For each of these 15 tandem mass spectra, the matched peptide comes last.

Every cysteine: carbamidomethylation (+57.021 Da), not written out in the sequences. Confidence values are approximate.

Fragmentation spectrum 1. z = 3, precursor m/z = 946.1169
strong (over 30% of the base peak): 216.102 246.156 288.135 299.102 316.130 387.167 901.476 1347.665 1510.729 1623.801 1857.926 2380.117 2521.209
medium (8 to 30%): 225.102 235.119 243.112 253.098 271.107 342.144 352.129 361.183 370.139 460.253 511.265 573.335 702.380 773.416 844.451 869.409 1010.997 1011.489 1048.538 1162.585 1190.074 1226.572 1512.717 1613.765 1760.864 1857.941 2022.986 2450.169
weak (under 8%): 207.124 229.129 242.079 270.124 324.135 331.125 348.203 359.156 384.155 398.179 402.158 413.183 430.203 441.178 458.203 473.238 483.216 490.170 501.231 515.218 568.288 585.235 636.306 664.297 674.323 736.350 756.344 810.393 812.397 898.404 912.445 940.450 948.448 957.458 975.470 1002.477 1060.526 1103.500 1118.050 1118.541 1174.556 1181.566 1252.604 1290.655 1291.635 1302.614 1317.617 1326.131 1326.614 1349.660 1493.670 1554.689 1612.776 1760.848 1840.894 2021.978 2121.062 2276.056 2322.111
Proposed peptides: {"WEAAGSDVYPHLYGQNFGAAEIVDAR": "99%"}
Matched intensity: 69%; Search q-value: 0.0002; Source protein: DUF952 domain-containing protein (BJF96_g2654, A0A2J8EZP4); Protein's organism: Verticillium dahliae
Fragment ions:
m/z 207.124: int. PH-CO
m/z 229.129: y(2)-NH3
m/z 235.119: int. PH
m/z 246.156: y(2)
m/z 288.135: a(2)
m/z 316.130: b(2)
m/z 331.125: int. AGSD
m/z 348.203: int. PHL
m/z 359.156: int. GSDV
m/z 361.183: y(3)
m/z 387.167: b(3)
m/z 458.203: b(4)
m/z 460.253: y(4)
m/z 511.265: int. YPHL
m/z 515.218: b(5)
m/z 568.288: int. PHLYG
m/z 573.335: y(5)
m/z 702.380: y(6)
m/z 773.416: y(7)
m/z 844.451: y(8)
m/z 901.476: y(9)
m/z 940.450: precursor-NH3+++
m/z 1002.477: y(18)-NH3++
m/z 1010.997: y(18)++
m/z 1048.538: y(10)
m/z 1060.526: y(19)++
m/z 1118.050: y(20)++
m/z 1162.585: y(11)
m/z 1181.566: y(22)-NH3++
m/z 1190.074: y(22)++
m/z 1252.604: y(24)-NH3++
m/z 1290.655: y(12)
m/z 1326.614: b(12)
m/z 1347.665: y(13)
m/z 1510.729: y(14)
m/z 1623.801: y(15)
m/z 1760.864: y(16)
m/z 1840.894: y(17)-NH3
m/z 1857.926: y(17)
m/z 2322.111: y(21)
m/z 2450.169: y(23)
m/z 2521.209: y(24)

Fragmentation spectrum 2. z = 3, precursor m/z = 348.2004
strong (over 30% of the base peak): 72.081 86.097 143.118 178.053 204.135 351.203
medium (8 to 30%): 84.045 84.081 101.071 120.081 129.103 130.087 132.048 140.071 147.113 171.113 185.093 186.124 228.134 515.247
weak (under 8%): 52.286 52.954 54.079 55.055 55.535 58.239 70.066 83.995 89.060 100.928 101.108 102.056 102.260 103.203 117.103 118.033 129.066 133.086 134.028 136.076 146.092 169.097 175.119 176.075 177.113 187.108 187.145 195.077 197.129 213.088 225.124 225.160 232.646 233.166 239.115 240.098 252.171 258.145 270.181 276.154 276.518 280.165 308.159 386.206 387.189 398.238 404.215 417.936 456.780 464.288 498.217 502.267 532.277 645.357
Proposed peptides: {"GLVQLQQEK": "99%"}
Matched intensity: 51%; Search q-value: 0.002
Fragment ions:
m/z 72.081: imm V
m/z 84.045: imm E-H2O
m/z 84.081: imm K-NH3
m/z 86.097: imm L/I
m/z 101.071: imm Q
m/z 101.108: imm K
m/z 102.056: imm E
m/z 129.103: y(1)-H2O
m/z 130.087: y(1)-NH3
m/z 143.118: a(2)
m/z 147.113: y(1)
m/z 171.113: b(2)
m/z 252.171: b(3)-H2O
m/z 258.145: y(2)-H2O
m/z 270.181: b(3)
m/z 276.154: y(2)
m/z 386.206: y(3)-H2O
m/z 387.189: y(3)-NH3
m/z 398.238: b(4)
m/z 404.215: y(3)
m/z 515.247: y(4)-NH3
m/z 532.277: y(4)
m/z 645.357: y(5)

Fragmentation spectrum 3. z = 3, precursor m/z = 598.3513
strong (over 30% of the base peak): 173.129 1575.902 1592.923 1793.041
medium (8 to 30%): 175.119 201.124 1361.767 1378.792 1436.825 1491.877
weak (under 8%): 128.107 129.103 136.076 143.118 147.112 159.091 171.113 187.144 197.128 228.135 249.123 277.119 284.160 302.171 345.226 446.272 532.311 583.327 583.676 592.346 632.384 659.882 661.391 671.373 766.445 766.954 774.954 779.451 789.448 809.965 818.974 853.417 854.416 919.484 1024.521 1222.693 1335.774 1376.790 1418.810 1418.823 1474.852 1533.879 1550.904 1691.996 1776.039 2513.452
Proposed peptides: {"TVTLGGLRSYISTIRR": "90%"}
Matched intensity: 79%; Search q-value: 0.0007; Source protein: glutamine--fructose-6-phosphate transaminase (isomerizing) (BJF96_g2145, A0A2J8DGY3); Protein's organism: Verticillium dahliae
Fragment ions:
m/z 136.076: imm Y
m/z 143.118: int. LG-CO
m/z 171.113: int. LG
m/z 173.129: a(2)
m/z 175.119: y(1)
m/z 201.124: b(2)
m/z 228.135: int. LGG
m/z 284.160: b(3)-H2O
m/z 302.171: b(3)
m/z 592.346: precursor-H2O+++
m/z 632.384: y(5)
m/z 661.391: y(11)++
m/z 809.965: b(15)++
m/z 1361.767: y(12)-NH3
m/z 1378.792: y(12)
m/z 1474.852: y(13)-NH3
m/z 1491.877: y(13)
m/z 1575.902: y(14)-NH3
m/z 1592.923: y(14)
m/z 1691.996: y(15)
m/z 1793.041: precursor

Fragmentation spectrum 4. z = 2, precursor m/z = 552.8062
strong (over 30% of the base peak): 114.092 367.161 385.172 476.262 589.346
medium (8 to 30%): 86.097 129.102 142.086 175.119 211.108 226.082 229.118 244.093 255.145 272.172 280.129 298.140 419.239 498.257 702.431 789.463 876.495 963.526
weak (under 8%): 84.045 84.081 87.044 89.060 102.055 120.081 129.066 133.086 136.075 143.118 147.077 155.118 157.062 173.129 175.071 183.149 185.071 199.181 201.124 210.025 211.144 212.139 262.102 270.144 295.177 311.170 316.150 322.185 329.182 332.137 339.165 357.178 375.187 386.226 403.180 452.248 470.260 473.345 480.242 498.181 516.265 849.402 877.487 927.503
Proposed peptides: {"[Acetyl]-VSSSILGFPR": "99%"}
Matched intensity: 78%; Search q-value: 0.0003; Source protein: 5-methyltetrahydropteroyltriglutamate--homocysteine S-methyltransferase (BJF96_g7492, A0A2J8FR33); Protein's organism: Verticillium dahliae
Fragment ions:
m/z 86.097: imm L/I
m/z 114.092: a(1)
m/z 120.081: imm F
m/z 142.086: b(1)
m/z 147.077: int. SS-CO
m/z 157.062: int. SS-H2O
m/z 175.071: int. SS
m/z 175.119: y(1)
m/z 201.124: a(2)
m/z 211.108: b(2)-H2O
m/z 229.118: b(2)
m/z 244.093: int. SSS-H2O
m/z 255.145: y(2)-NH3
m/z 262.102: int. SSS
m/z 272.172: y(2)
m/z 295.177: y(5)++
m/z 298.140: b(3)-H2O
m/z 316.150: b(3)
m/z 375.187: a(4)
m/z 385.172: b(4)-H2O
m/z 386.226: y(7)-H2O++
m/z 403.180: b(4)
m/z 419.239: y(3)
m/z 476.262: y(4)
m/z 498.257: b(5)-H2O
m/z 516.265: b(5)
m/z 589.346: y(5)
m/z 702.431: y(6)
m/z 789.463: y(7)
m/z 876.495: y(8)
m/z 963.526: y(9)

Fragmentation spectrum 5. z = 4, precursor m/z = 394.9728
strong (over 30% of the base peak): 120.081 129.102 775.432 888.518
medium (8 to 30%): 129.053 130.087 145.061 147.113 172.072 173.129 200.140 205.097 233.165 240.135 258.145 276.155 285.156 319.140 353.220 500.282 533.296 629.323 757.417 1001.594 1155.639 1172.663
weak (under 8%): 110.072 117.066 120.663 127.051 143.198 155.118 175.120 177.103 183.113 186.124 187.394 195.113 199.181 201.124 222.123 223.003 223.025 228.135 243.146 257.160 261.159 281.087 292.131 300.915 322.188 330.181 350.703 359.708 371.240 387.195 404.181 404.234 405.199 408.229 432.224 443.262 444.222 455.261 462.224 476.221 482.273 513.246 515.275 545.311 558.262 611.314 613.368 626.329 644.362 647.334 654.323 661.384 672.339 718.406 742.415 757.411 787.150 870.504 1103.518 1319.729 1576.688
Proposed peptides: {"GSIFGNLLGGKKEEK": "99%"}
Matched intensity: 84%; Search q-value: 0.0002
Fragment ions:
m/z 117.066: a(2)
m/z 120.081: imm F
m/z 127.051: b(2)-H2O
m/z 129.102: y(1)-H2O
m/z 130.087: y(1)-NH3
m/z 145.061: b(2)
m/z 147.113: y(1)
m/z 172.072: int. GN
m/z 173.129: int. SI-CO
m/z 177.103: int. FG-CO
m/z 183.113: int. SI-H2O
m/z 186.124: int. GK
m/z 200.140: int. NL-CO
m/z 201.124: int. SI
m/z 205.097: int. FG
m/z 228.135: int. NL
m/z 233.165: int. IF-CO
m/z 240.135: b(3)-H2O
m/z 243.146: int. GGK
m/z 258.145: b(3)
m/z 261.159: int. IF
m/z 276.155: y(2)
m/z 285.156: int. GNL
m/z 319.140: int. FGN
m/z 322.188: y(5)-H2O++
m/z 350.703: y(6)-H2O++
m/z 359.708: y(6)++
m/z 371.240: int. GGKK
m/z 387.195: b(4)-H2O
m/z 405.199: y(3)
m/z 432.224: int. IFGN
m/z 443.262: int. GKKE
m/z 444.222: b(5)-H2O
m/z 515.275: y(4)-H2O
m/z 533.296: y(4)
m/z 558.262: b(6)-H2O
m/z 644.362: y(5)-NH3
m/z 661.384: y(5)
m/z 672.339: b(7)-NH3
m/z 718.406: y(6)
m/z 757.417: y(7)-H2O
m/z 775.432: y(7)
m/z 870.504: y(8)-H2O
m/z 888.518: y(8)
m/z 1001.594: y(9)
m/z 1155.639: b(12)-NH3
m/z 1172.663: b(12)
m/z 1319.729: y(12)

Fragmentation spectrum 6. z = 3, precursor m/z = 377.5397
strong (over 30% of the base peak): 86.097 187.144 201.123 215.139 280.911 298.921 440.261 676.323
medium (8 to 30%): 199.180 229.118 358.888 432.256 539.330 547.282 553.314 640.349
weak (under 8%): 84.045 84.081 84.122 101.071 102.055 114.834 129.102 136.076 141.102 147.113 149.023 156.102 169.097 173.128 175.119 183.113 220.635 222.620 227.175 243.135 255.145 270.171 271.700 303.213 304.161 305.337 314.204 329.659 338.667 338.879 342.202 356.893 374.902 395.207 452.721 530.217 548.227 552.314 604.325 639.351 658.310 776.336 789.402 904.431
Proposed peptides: {"LIDIEDERK": "99%"}
Matched intensity: 37%; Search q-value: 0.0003; Source protein: 40S ribosomal protein S6 (BJF96_g298, A0A366NXJ3); Protein's organism: Verticillium dahliae
Fragment ions:
m/z 84.045: imm E-H2O
m/z 84.081: imm K-NH3
m/z 86.097: imm L/I
m/z 102.055: imm E
m/z 129.102: y(1)-H2O
m/z 147.113: y(1)
m/z 199.180: a(2)
m/z 227.175: b(2)
m/z 303.213: y(2)
m/z 314.204: a(3)
m/z 329.659: y(5)-H2O++
m/z 338.667: y(5)++
m/z 342.202: b(3)
m/z 395.207: y(6)++
m/z 432.256: y(3)
m/z 452.721: y(7)++
m/z 530.217: int. EDER
m/z 547.282: y(4)
m/z 658.310: y(5)-H2O
m/z 676.323: y(5)
m/z 789.402: y(6)
m/z 904.431: y(7)

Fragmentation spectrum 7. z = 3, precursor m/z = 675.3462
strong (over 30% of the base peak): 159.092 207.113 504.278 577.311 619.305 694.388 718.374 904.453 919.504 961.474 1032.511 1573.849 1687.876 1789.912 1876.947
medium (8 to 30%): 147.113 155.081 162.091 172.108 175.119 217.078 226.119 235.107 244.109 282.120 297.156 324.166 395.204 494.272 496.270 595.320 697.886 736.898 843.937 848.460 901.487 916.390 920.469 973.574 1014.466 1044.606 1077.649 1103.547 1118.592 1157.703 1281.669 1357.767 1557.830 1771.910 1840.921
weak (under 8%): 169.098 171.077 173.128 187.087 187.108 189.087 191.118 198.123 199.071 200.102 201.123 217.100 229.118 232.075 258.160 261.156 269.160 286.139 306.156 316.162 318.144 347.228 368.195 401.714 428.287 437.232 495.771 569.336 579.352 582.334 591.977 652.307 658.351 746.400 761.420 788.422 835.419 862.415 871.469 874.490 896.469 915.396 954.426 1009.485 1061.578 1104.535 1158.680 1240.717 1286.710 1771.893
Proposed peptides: {"FSTDTDAEIAVIREESIK": "99%"}
Matched intensity: 20%; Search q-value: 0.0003
Fragment ions:
m/z 147.113: y(1)
m/z 207.113: a(2)
m/z 217.100: b(2)-H2O
m/z 235.107: b(2)
m/z 318.144: b(3)-H2O
m/z 347.228: y(3)
m/z 579.352: y(10)++
m/z 736.898: y(13)++
m/z 761.420: y(6)
m/z 874.490: y(7)
m/z 973.574: y(8)
m/z 1044.606: y(9)
m/z 1157.703: y(10)
m/z 1286.710: y(11)
m/z 1357.767: y(12)
m/z 1573.849: y(14)
m/z 1771.910: y(16)-H2O
m/z 1789.912: y(16)
m/z 1876.947: y(17)

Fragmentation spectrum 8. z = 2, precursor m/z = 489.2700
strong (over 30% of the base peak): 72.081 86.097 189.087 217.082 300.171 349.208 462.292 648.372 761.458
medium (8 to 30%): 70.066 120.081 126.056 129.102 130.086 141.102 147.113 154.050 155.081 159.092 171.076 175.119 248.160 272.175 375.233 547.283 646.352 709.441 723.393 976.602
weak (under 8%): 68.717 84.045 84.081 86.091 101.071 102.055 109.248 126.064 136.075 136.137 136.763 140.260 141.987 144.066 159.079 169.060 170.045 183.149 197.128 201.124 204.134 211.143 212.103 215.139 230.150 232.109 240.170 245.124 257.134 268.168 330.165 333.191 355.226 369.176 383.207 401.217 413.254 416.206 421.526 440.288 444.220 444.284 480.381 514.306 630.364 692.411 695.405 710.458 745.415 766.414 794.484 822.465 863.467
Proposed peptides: {"SEIWLTTK": "99%"}
Matched intensity: 66%; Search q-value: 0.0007
Fragment ions:
m/z 84.045: imm E-H2O
m/z 84.081: imm K-NH3
m/z 86.097: imm L/I
m/z 102.055: imm E
m/z 129.102: y(1)-H2O
m/z 130.086: y(1)-NH3
m/z 147.113: y(1)
m/z 159.092: imm W
m/z 189.087: a(2)
m/z 197.128: int. LT-H2O
m/z 215.139: int. LT
m/z 217.082: b(2)
m/z 230.150: y(2)-H2O
m/z 248.160: y(2)
m/z 272.175: int. IW-CO
m/z 300.171: int. IW
m/z 330.165: b(3)
m/z 349.208: y(3)
m/z 383.207: int. WLT-H2O
m/z 401.217: int. WLT
m/z 413.254: int. IWL
m/z 444.284: y(4)-H2O
m/z 462.292: y(4)
m/z 514.306: int. IWLT
m/z 630.364: y(5)-H2O
m/z 648.372: y(5)
m/z 761.458: y(6)

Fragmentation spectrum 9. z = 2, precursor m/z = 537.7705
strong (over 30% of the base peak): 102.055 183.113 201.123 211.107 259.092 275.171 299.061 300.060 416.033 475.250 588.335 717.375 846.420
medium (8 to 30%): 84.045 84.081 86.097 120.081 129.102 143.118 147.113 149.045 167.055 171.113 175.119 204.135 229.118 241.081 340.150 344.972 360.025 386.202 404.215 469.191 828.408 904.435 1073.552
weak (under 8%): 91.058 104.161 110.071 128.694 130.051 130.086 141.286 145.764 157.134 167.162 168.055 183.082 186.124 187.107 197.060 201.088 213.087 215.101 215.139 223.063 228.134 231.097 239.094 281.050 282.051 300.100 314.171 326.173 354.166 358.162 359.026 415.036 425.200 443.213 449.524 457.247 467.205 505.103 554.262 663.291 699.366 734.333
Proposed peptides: {"EVEEIAEAGK": "99%"}
Matched intensity: 56%; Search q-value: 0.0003; Source protein: NADP-dependent oxidoreductase domain-containing protein (BJF96_g247, A0A2J8CH01); Protein's organism: Verticillium dahliae
Fragment ions:
m/z 84.045: imm E-H2O
m/z 84.081: imm K-NH3
m/z 86.097: imm L/I
m/z 102.055: a(1)
m/z 129.102: y(1)-H2O
m/z 130.086: y(1)-NH3
m/z 147.113: y(1)
m/z 186.124: y(2)-H2O
m/z 187.107: y(2)-NH3
m/z 201.088: int. AE
m/z 201.123: a(2)
m/z 204.135: y(2)
m/z 211.107: b(2)-H2O
m/z 229.118: b(2)
m/z 231.097: int. EE-CO
m/z 241.081: int. EE-H2O
m/z 259.092: int. EE
m/z 275.171: y(3)
m/z 314.171: int. EIA
m/z 340.150: b(3)-H2O
m/z 358.162: b(3)
m/z 386.202: y(4)-H2O
m/z 404.215: y(4)
m/z 443.213: int. EEIA
m/z 457.247: y(5)-H2O
m/z 469.191: b(4)-H2O
m/z 475.250: y(5)
m/z 588.335: y(6)
m/z 699.366: y(7)-H2O
m/z 717.375: y(7)
m/z 828.408: y(8)-H2O
m/z 846.420: y(8)

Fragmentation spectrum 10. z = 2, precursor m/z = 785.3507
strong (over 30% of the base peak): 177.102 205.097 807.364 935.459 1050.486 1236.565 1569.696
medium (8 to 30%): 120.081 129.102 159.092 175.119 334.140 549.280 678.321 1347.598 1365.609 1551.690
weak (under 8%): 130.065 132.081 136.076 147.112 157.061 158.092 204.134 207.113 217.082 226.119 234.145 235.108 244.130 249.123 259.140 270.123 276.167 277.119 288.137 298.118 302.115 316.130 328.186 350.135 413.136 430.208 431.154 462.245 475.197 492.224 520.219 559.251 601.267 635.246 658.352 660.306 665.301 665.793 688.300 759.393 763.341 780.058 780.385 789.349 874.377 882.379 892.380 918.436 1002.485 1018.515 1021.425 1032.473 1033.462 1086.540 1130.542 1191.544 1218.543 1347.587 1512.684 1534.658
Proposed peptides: {"GFEWDKEESWTR": "99%"}
Matched intensity: 87%; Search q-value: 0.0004; Source protein: DUF6699 domain-containing protein (BJF96_g31, A0A2J8EHD7); Protein's organism: Verticillium dahliae
Fragment ions:
m/z 120.081: imm F
m/z 158.092: y(1)-NH3
m/z 159.092: imm W
m/z 175.119: y(1)
m/z 177.102: a(2)
m/z 205.097: b(2)
m/z 217.082: int. ES
m/z 244.130: int. DK
m/z 249.123: int. FE-CO
m/z 259.140: y(2)-NH3
m/z 270.123: int. WT-H2O
m/z 276.167: y(2)
m/z 277.119: int. FE
m/z 288.137: int. WT
m/z 302.115: int. WD
m/z 316.130: b(3)-H2O
m/z 334.140: b(3)
m/z 430.208: int. WDK
m/z 431.154: int. EWD
m/z 462.245: y(3)
m/z 492.224: a(4)
m/z 520.219: b(4)
m/z 549.280: y(4)
m/z 559.251: int. EWDK
m/z 635.246: b(5)
m/z 660.306: y(5)-H2O
m/z 678.321: y(5)
m/z 763.341: b(6)
m/z 789.349: y(6)-H2O
m/z 807.364: y(6)
m/z 874.377: b(7)-H2O
m/z 892.380: b(7)
m/z 918.436: y(7)-NH3
m/z 935.459: y(7)
m/z 1021.425: b(8)
m/z 1032.473: y(8)-H2O
m/z 1033.462: y(8)-NH3
m/z 1050.486: y(8)
m/z 1236.565: y(9)
m/z 1347.598: y(10)-H2O
m/z 1365.609: y(10)
m/z 1512.684: y(11)
m/z 1569.696: precursor

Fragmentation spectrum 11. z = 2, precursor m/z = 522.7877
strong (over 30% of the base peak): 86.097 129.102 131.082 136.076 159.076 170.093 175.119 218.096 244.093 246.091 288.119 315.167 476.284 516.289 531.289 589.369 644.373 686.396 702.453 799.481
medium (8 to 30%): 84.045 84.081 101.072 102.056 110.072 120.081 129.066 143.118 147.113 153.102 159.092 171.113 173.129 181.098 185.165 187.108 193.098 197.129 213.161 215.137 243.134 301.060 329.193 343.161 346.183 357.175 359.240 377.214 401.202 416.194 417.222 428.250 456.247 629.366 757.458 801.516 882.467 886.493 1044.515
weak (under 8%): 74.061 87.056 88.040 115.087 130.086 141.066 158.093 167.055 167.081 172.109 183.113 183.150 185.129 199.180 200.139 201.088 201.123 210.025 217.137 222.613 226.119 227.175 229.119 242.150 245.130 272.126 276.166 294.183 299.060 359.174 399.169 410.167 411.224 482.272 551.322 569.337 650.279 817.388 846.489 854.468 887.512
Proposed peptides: {"SAELIGDAIR": "99%"}
Matched intensity: 32%; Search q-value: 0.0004; Source protein: Prohibitin (BJF96_g7545, A0A2J8BWU3); Protein's organism: Verticillium dahliae
Fragment ions:
m/z 84.045: imm E-H2O
m/z 86.097: imm L/I
m/z 88.040: imm D
m/z 102.056: imm E
m/z 131.082: a(2)
m/z 141.066: b(2)-H2O
m/z 158.093: y(1)-NH3
m/z 159.076: b(2)
m/z 175.119: y(1)
m/z 244.093: int. GDA
m/z 288.119: b(3)
m/z 357.175: int. IGDA
m/z 359.240: y(3)
m/z 401.202: b(4)
m/z 531.289: y(5)
m/z 644.373: y(6)
m/z 757.458: y(7)
m/z 886.493: y(8)

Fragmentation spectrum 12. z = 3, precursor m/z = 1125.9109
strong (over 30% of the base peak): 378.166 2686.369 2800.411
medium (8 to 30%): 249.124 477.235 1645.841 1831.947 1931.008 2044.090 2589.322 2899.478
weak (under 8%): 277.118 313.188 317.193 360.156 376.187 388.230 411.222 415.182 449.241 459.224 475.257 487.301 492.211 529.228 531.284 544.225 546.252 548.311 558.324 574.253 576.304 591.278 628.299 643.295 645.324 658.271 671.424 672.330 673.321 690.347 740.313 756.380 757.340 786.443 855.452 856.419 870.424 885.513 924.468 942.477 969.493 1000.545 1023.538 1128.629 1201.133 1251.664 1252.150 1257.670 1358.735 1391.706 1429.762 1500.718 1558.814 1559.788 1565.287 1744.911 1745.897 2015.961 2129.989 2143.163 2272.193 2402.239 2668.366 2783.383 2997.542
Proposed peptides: {"TFEVVNPSTEEVIVSVSEATEKDVDIAVAAAR": "99%"}
Matched intensity: 87%; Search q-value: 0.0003; Source protein: Aldehyde dehydrogenase (BJF96_g7982, A0A2J8BVM0); Protein's organism: Verticillium dahliae
Fragment ions:
m/z 249.124: b(2)
m/z 277.118: int. FE
m/z 313.188: int. VVN
m/z 317.193: y(3)
m/z 360.156: b(3)-H2O
m/z 376.187: int. FEV
m/z 378.166: b(3)
m/z 388.230: y(4)
m/z 415.182: int. PSTE
m/z 449.241: a(4)
m/z 459.224: b(4)-H2O
m/z 475.257: int. FEVV
m/z 477.235: b(4)
m/z 487.301: y(5)
m/z 544.225: int. PSTEE
m/z 548.311: a(5)
m/z 576.304: b(5)
m/z 643.295: int. PSTEEV
m/z 671.424: y(7)
m/z 672.330: b(6)-H2O
m/z 673.321: b(6)-NH3
m/z 690.347: b(6)
m/z 786.443: y(8)
m/z 856.419: b(8)-H2O
m/z 885.513: y(9)
m/z 1000.545: y(10)
m/z 1128.629: y(11)
m/z 1201.133: y(23)++
m/z 1251.664: y(24)++
m/z 1257.670: y(12)
m/z 1358.735: y(13)
m/z 1391.706: y(27)-H2O++
m/z 1429.762: y(14)
m/z 1558.814: y(15)
m/z 1645.841: y(16)
m/z 1744.911: y(17)
m/z 1831.947: y(18)
m/z 1931.008: y(19)
m/z 2044.090: y(20)
m/z 2143.163: y(21)
m/z 2272.193: y(22)
m/z 2589.322: y(25)
m/z 2668.366: y(26)-H2O
m/z 2686.369: y(26)
m/z 2783.383: y(27)-NH3
m/z 2800.411: y(27)
m/z 2899.478: y(28)

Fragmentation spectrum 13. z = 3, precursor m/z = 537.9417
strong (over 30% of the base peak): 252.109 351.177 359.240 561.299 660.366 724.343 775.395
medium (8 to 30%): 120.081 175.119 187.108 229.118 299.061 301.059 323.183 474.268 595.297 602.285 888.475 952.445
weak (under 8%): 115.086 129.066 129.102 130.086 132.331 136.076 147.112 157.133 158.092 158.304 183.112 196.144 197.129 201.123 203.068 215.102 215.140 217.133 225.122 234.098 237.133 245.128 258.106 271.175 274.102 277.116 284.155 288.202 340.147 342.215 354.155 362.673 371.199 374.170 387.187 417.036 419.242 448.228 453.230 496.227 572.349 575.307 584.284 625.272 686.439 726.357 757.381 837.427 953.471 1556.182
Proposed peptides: {"GGHVPFELDVSDALR": "99%"}
Matched intensity: 85%; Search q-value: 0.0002
Fragment ions:
m/z 120.081: imm F
m/z 158.092: y(1)-NH3
m/z 175.119: y(1)
m/z 187.108: int. VS
m/z 197.129: int. VP
m/z 201.123: int. LD-CO
m/z 203.068: int. SD
m/z 215.102: int. DV
m/z 217.133: int. PF-CO
m/z 229.118: int. LD
m/z 234.098: b(3)-H2O
m/z 237.133: int. HV
m/z 245.128: int. PF
m/z 252.109: b(3)
m/z 271.175: y(2)-NH3
m/z 274.102: int. SDA
m/z 277.116: int. FE
m/z 288.202: y(2)
m/z 323.183: a(4)
m/z 342.215: y(3)-NH3
m/z 351.177: b(4)
m/z 359.240: y(3)
m/z 362.673: b(7)++
m/z 374.170: int. PFE
m/z 387.187: int. SDAL
m/z 448.228: b(5)
m/z 474.268: y(4)
m/z 561.299: y(5)
m/z 595.297: b(6)
m/z 602.285: int. PFELD
m/z 660.366: y(6)
m/z 724.343: b(7)
m/z 757.381: y(7)-H2O
m/z 775.395: y(7)
m/z 837.427: b(8)
m/z 888.475: y(8)
m/z 952.445: b(9)

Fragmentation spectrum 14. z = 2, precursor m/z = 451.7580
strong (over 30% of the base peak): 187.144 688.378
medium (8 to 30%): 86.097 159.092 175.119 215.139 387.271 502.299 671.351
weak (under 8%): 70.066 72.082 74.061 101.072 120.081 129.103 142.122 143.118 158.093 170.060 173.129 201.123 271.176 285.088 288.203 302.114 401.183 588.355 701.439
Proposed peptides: {"TIWDVLR": "99%"}
Matched intensity: 87%; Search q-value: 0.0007
Fragment ions:
m/z 72.082: imm V
m/z 74.061: a(1)
m/z 86.097: imm L/I
m/z 158.093: y(1)-NH3
m/z 159.092: imm W
m/z 175.119: y(1)
m/z 187.144: a(2)
m/z 215.139: b(2)
m/z 271.176: y(2)-NH3
m/z 288.203: y(2)
m/z 302.114: int. WD
m/z 387.271: y(3)
m/z 401.183: int. WDV
m/z 502.299: y(4)
m/z 671.351: y(5)-NH3
m/z 688.378: y(5)

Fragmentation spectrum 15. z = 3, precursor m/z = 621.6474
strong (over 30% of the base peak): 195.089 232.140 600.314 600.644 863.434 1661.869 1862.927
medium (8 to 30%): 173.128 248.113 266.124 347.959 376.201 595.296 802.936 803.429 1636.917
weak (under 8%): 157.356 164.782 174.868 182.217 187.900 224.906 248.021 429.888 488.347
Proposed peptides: {"HGALTLLGM[Oxidation]SDRPHEGR": "90%"}
Matched intensity: 79%; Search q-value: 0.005
Fragment ions:
m/z 195.089: b(2)
m/z 232.140: y(2)
m/z 248.113: b(3)-H2O
m/z 266.124: b(3)
m/z 376.201: y(6)++
m/z 595.296: y(5)
m/z 600.314: precursor-CH4SO+++
m/z 600.644: precursor-CH4SO+++ isotope
m/z 863.434: y(16)++
m/z 1661.869: y(16)-CH4SO
m/z 1862.927: precursor

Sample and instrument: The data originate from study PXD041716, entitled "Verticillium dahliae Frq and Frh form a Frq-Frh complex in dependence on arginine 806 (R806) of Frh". The sample is from Verticillium dahliae JR2. Mycelia grown 2 days in simulated xylem medium in light; GFP-trap pull-down; chloroform-methanol extraction; trypsin digestion with RapiGest; StageTip cleanup; LC-MS/MS on Q Exactive HF (HCD); MaxQuant/Perseus label-free analysis. The peptides result from digestion with trypsin. Acquisition instrument: Q Exactive HF. These are deconvoluted peaks, so an ion of higher charge, the precursor included, can appear at its 1+ m/z.